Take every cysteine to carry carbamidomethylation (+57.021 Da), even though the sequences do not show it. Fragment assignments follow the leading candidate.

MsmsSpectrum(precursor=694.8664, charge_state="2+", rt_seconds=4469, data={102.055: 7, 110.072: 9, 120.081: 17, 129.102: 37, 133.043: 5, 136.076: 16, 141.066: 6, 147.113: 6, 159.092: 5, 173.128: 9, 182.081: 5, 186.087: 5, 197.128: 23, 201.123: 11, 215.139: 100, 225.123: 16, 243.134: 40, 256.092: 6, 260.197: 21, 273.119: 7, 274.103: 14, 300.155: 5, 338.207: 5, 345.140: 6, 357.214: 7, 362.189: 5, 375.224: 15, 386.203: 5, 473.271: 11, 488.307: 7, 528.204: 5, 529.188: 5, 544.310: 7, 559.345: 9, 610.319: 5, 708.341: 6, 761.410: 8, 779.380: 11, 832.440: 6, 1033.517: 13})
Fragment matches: y2+ +KI 260.20, y3+ +D 375.22, y4+ +L 488.31, y5+ +A 559.35, y7+ +SD 761.41, y8+ +A 832.44, y10+ +SN 1033.52, b2+ +EL 243.13, y3-H2O+ 357.21, b2-H2O+ 225.12, b3-H2O+ 338.21, b6-H2O+ 610.32, a1+ 102.06, a2+ 215.14, int. IS-CO 173.13, int. NA 186.09, int. IS 201.12, int. ASD-H2O 256.09, int. SNA 273.12, int. ASD 274.10, int. DAL 300.16, int. ASDA 345.14, int. ISNA 386.20
Potential peptides:
* ELISNASDALDKI: very strong, 99%
Chemical formula: C59H101N15O23
Monoisotopic mass: 1387.7195 Da
Explained intensity: 65%
Backbone bonds with an ion: 8 of 12
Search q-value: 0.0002
Cleavage: one end was not made by the enzyme
Residues whose order the peaks leave open: E1-L2, S4-N5, S7-D8, K12-I13

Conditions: The specimen is from Saccharomyces cerevisiae. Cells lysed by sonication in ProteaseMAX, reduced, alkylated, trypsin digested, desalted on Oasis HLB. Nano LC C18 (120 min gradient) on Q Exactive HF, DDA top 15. Conditions of this sample: medium: YPD. Protein digestion was performed with trypsin. Analysis was carried out on Q Exactive HF.